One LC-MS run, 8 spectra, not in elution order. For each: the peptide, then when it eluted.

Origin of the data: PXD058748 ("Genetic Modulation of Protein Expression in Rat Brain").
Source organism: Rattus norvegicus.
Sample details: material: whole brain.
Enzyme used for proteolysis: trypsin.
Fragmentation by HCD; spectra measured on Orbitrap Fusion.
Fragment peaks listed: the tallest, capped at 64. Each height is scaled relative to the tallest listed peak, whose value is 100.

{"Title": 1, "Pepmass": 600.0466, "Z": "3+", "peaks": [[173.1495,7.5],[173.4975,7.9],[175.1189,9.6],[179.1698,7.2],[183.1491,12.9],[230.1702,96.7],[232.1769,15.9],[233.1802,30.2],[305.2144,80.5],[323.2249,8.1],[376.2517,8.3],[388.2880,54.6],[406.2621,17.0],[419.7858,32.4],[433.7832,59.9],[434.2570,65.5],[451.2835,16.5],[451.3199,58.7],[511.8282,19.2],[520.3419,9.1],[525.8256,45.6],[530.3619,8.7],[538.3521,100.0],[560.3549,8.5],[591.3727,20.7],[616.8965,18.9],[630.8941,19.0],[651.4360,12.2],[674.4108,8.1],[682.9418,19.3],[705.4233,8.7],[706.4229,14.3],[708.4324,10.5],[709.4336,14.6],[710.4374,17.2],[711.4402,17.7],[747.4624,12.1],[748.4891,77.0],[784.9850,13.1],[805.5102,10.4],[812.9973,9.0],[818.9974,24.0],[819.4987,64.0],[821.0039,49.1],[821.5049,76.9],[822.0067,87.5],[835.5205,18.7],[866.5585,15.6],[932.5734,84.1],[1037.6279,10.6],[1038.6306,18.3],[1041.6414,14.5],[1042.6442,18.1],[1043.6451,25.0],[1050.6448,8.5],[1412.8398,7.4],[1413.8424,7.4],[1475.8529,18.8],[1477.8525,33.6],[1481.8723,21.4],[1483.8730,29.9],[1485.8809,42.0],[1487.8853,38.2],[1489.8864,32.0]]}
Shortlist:
1) [+304.2071]-EK[+304.2071]PSPISK[+304.2071] (prob. 0.99)
Peak labels: y1 451.3199, y2 538.3521, y3 651.4360, y4 748.4891, y5 835.5205, y6 932.5734, y7^2 682.9418, b1 434.2570, b2 866.5585, b2^2 433.7832, b4 1050.6448, b4^2 525.8256, b6^2 630.8941, b7^2 674.4108, y2-18 520.3419, a1 406.2621, intact tag 305.2144
Retention time: 29.5 min

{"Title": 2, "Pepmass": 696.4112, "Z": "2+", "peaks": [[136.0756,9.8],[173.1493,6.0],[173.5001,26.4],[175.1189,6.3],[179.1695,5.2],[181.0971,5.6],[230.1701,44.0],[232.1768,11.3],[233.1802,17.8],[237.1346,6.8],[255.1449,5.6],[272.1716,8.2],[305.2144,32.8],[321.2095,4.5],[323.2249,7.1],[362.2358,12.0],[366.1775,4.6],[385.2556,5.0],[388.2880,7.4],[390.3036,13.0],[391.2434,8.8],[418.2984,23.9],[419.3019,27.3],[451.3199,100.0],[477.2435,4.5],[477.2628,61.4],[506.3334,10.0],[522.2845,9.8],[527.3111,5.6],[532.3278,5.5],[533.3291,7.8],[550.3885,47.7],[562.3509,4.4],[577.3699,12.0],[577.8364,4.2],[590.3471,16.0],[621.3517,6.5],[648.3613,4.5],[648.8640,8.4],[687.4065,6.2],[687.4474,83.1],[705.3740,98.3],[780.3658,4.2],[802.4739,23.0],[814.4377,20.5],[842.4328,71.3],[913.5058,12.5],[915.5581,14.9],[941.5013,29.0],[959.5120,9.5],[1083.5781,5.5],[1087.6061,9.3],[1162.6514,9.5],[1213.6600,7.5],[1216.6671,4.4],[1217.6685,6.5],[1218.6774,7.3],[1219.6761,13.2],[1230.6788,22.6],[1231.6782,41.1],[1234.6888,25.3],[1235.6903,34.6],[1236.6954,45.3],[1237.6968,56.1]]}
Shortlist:
1) [+304.2071]-GDIDHVK[+304.2071] (prob. 0.99)
Peak labels: y1 451.3199, y2 550.3885, y3 687.4474, y4 802.4739, y5 915.5581, b1 362.2358, b2 477.2628, b3 590.3471, b4 705.3740, b5 842.4328, b6 941.5013, a3 562.3509, a5 814.4377, a6 913.5058, prec-18^2 687.4065, int(HV) 237.1346, int(IDH) 366.1775, intact tag 305.2144
Retention time: 20.1 min

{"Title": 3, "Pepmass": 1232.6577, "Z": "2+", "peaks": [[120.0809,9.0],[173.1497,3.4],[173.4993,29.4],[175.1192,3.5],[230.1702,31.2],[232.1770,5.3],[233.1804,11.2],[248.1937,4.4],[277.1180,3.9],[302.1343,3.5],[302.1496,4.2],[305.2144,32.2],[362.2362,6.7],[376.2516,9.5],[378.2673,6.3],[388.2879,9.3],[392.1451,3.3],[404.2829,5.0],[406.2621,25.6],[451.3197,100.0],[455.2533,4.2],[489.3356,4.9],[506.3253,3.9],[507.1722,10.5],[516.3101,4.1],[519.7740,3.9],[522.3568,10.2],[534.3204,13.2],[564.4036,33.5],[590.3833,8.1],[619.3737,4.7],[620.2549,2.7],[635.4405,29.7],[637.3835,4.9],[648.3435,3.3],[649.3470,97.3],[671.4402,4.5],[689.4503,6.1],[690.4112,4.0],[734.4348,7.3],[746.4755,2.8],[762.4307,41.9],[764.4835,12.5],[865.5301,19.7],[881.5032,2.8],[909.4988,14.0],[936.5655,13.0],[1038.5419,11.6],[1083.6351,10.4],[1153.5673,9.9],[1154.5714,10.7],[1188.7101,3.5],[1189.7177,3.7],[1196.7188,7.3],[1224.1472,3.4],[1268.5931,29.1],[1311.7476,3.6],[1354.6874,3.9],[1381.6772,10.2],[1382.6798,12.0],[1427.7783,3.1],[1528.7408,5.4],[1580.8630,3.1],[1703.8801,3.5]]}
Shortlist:
1) [+304.2071]-TQDIFEDDIFATEAIK[+304.2071] (prob. 0.99)
Peak labels: y1 451.3197, y2 564.4036, y3 635.4405, y4 764.4835, y5 865.5301, y6 936.5655, y7 1083.6351, y8 1196.7188, y9 1311.7476, b1 406.2621, b2 534.3204, b3 649.3470, b4 762.4307, b5 909.4988, b6 1038.5419, b7 1153.5673, b8 1268.5931, b9 1381.6772, b10 1528.7408, y4-18 746.4755, b2-18 516.3101, a1 378.2673, a2 506.3253, a4 734.4348, a5 881.5032, prec-17^2 1224.1472, int(FE) 277.1180, int(ATE) 302.1343, int(FED) 392.1451, int(FEDD) 507.1722, imm(F) 120.0809, intact tag 305.2144, b7 isotope 1154.5714, b9 isotope 1382.6798
Retention time: 92.3 min

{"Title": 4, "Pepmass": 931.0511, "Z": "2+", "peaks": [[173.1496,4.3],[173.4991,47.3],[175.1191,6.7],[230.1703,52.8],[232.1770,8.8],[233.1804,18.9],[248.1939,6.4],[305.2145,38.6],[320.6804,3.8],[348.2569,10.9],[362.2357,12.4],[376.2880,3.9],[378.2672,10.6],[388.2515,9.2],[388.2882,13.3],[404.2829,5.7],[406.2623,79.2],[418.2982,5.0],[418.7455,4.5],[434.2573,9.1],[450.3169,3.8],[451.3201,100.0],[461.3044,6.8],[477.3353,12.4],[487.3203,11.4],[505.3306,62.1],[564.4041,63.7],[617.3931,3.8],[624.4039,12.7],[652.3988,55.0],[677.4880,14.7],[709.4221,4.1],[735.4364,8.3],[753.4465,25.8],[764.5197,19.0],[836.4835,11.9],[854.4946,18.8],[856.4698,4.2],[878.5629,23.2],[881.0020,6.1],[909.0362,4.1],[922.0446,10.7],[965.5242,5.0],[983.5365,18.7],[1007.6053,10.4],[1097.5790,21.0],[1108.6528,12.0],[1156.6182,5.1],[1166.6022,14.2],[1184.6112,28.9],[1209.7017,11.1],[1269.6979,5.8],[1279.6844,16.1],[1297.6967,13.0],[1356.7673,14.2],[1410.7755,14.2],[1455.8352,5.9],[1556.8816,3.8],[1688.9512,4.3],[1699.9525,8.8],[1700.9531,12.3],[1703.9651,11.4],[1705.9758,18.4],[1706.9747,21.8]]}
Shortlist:
1) [+304.2071]-TVFTTENSILK[+304.2071] (prob. 0.99)
Peak labels: y1 451.3201, y2 564.4041, y3 677.4880, y4 764.5197, y5 878.5629, y6 1007.6053, y7 1108.6528, y8 1209.7017, y9 1356.7673, y10 1455.8352, b1 406.2623, b2 505.3306, b3 652.3988, b4 753.4465, b5 854.4946, b6 983.5365, b7 1097.5790, b8 1184.6112, b9 1297.6967, b10 1410.7755, b2-18 487.3203, b4-18 735.4364, b5-18 836.4835, b6-18 965.5242, b8-18 1166.6022, b9-18 1279.6844, a1 378.2672, a2 477.3353, a3 624.4039, a8 1156.6182, a9 1269.6979, prec-18^2 922.0446, intact tag 305.2145
Retention time: 67.3 min

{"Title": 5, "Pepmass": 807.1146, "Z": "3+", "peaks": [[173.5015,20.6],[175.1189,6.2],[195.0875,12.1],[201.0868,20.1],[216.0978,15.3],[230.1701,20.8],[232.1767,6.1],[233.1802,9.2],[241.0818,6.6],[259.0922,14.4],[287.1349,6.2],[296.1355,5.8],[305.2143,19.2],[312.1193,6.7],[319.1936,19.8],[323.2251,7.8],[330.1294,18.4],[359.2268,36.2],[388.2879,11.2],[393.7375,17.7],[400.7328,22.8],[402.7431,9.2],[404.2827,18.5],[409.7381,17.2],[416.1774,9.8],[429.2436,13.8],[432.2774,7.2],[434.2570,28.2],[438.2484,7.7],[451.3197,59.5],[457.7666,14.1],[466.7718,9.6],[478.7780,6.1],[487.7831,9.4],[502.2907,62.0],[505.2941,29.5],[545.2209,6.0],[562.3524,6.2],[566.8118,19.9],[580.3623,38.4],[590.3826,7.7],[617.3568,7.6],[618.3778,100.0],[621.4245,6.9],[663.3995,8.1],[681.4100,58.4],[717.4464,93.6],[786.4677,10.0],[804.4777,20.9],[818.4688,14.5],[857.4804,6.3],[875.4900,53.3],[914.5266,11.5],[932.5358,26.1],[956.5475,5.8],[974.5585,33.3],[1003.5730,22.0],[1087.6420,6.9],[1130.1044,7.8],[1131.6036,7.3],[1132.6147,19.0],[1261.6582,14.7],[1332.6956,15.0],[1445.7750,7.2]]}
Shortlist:
1) [+304.2071]-EAIVSQAEEAIVGHTEK[+304.2071] (prob. 0.99)
Peak labels: y1 451.3197, y2 580.3623, y3 681.4100, y4 818.4688, y4^2 409.7381, y5 875.4900, y5^2 438.2484, y6 974.5585, y6^2 487.7831, y7 1087.6420, b1 434.2570, b2 505.2941, b3 618.3778, b4 717.4464, b5 804.4777, b6 932.5358, b7 1003.5730, b8 1132.6147, b9 1261.6582, b10 1332.6956, b11 1445.7750, y2-18 562.3524, y3-18 663.3995, y4-18^2 400.7328, y5-18 857.4804, y5-18^2 429.2436, y6-18 956.5475, y6-18^2 478.7780, b5-18 786.4677, b6-18 914.5266, a3 590.3826, int(GH) 195.0875, int(AE) 201.0868, int(SQ) 216.0978, int(EE-18) 241.0818, int(EE) 259.0922, int(SQA) 287.1349, int(GHT) 296.1355, int(AEE-18) 312.1193, int(AEE) 330.1294, int(SQAE) 416.1774, intact tag 305.2143
Retention time: 80.8 min

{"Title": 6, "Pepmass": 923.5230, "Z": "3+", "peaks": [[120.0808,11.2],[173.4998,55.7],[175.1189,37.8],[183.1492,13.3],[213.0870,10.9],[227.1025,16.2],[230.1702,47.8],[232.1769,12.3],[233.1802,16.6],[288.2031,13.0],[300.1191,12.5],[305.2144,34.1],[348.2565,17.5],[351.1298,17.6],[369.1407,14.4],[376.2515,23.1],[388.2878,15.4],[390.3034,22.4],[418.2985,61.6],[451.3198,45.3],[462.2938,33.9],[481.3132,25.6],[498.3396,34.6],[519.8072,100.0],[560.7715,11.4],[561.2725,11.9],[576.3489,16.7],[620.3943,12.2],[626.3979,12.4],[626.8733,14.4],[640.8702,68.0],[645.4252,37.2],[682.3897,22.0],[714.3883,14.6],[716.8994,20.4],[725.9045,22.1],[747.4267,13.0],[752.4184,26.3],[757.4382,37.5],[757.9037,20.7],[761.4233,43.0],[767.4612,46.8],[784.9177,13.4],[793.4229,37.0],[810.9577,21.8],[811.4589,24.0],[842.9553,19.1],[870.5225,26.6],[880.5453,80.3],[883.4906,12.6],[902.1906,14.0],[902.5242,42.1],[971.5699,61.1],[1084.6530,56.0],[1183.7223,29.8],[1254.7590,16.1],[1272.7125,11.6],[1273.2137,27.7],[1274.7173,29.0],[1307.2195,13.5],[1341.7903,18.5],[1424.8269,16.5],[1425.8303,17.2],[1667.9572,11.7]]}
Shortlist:
1) [+304.2071]-AK[+304.2071]DDLEM[+15.9949]SAVITIMQPILR (prob. 0.99)
Peak labels: y1 175.1189, y2 288.2031, y4 498.3396, y5 626.3979, y6 757.4382, y7 870.5225, y8 971.5699, y9 1084.6530, y10 1183.7223, y11 1254.7590, y12 1341.7903, b1 376.2515, b3^2 462.2938, b4^2 519.8072, b5^2 576.3489, b6^2 640.8702, b7^2 714.3883, b8^2 757.9037, b9^2 793.4229, b10^2 842.9553, y4-17 481.3132, y13-64 1424.8269, a1 348.2565, prec-64^3 902.1906, intact tag 305.2144, prec-64^3 isotope 902.5242, y13-64 isotope 1425.8303
Retention time: 93.2 min

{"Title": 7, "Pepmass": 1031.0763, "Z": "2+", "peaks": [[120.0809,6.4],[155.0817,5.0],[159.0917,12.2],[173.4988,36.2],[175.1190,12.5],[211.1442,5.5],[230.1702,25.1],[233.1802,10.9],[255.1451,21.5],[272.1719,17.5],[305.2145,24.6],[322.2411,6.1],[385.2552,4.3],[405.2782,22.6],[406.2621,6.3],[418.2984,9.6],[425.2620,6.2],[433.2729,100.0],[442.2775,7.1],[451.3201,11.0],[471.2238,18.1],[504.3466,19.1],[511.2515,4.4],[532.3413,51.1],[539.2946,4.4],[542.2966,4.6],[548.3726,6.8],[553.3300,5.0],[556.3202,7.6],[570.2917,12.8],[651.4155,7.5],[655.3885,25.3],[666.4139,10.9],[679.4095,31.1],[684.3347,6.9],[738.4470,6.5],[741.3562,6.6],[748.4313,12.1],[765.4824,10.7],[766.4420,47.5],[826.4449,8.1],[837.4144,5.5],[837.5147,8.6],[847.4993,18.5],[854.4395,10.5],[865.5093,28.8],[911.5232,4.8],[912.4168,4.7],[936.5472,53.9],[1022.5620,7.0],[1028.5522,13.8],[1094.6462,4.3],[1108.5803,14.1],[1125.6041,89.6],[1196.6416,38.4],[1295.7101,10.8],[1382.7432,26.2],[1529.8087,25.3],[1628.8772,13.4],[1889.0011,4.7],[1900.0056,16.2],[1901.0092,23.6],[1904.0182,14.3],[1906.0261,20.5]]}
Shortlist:
1) [+304.2071]-QVFSVAPPFEVNGLPR (prob. 0.99)
Peak labels: y1 175.1190, y2 272.1719, y3 385.2552, y4 442.2775, y5 556.3202, y6 655.3885, y9 1028.5522, y10 1125.6041, y11 1196.6416, y12 1295.7101, y13 1382.7432, y14 1529.8087, y15 1628.8772, b1 433.2729, b2 532.3413, b3 679.4095, b4 766.4420, b5 865.5093, b6 936.5472, y2-17 255.1451, y5-17 539.2946, y10-17 1108.5803, b4-18 748.4313, b5-18 847.4993, a1 405.2782, a2 504.3466, a3 651.4155, a4 738.4470, a5 837.5147, prec-17^2 1022.5620, int(LP) 211.1442, int(PPFE) 471.2238, int(PPFEV) 570.2917, int(PPFEVN) 684.3347, imm(F) 120.0809, intact tag 305.2145
Retention time: 90.2 min

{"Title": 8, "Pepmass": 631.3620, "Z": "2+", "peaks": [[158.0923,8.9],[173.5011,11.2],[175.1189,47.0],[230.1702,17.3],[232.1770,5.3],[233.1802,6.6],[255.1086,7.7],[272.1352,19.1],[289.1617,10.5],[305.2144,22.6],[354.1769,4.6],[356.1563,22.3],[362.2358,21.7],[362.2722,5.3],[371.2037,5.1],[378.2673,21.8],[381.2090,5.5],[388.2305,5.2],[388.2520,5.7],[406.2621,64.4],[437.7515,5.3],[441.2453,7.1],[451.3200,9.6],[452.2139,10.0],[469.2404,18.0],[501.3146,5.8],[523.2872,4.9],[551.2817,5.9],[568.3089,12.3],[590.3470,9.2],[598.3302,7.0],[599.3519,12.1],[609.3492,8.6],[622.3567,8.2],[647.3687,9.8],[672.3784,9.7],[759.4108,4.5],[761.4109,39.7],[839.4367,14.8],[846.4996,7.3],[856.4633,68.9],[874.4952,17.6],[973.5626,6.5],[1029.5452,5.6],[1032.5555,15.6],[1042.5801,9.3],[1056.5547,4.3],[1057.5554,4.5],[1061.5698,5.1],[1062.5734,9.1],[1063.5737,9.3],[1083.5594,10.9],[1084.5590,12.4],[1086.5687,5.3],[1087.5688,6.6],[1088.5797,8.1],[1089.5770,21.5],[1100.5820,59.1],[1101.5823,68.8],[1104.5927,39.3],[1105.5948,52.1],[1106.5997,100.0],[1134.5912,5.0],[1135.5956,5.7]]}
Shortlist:
1) [+304.2071]-TPSGNLVNR (prob. 0.99)
Peak labels: y1 175.1189, y2 289.1617, y3 388.2305, y4 501.3146, y6 672.3784, y7 759.4108, y8 856.4633, b1 406.2621, b3 590.3470, b4 647.3687, b5 761.4109, b6 874.4952, b7 973.5626, y1-17 158.0923, y2-17 272.1352, y3-17 371.2037, y5-17 598.3302, y8-17 839.4367, a1 378.2673, a6 846.4996, prec-18^2 622.3567, int(PSGN) 356.1563, int(NLVN) 441.2453, int(PSGNL) 469.2404, int(PSGNLV) 568.3089, intact tag 305.2144
Retention time: 18.9 min